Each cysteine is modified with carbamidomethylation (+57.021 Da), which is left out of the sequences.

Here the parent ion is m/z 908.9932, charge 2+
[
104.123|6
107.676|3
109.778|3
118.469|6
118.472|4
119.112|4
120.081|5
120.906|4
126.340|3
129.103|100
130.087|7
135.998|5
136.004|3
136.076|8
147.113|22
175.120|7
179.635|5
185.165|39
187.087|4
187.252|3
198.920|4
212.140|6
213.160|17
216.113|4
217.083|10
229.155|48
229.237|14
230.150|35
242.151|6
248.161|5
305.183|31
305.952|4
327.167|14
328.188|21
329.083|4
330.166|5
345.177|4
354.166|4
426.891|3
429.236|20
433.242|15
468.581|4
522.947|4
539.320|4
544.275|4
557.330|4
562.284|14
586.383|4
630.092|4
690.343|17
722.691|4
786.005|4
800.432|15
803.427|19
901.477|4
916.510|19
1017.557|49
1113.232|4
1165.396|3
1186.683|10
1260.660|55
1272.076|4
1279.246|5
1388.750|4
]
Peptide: unassigned
Precursor neutral mass: 1815.972 Da

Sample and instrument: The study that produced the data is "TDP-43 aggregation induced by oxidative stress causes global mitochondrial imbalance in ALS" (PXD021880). Sample source (organism): Mus musculus. enzyme=trypsin. Source instrument: Q Exactive HF. These are deconvoluted peaks, so an ion of higher charge, the precursor included, can appear at its 1+ m/z.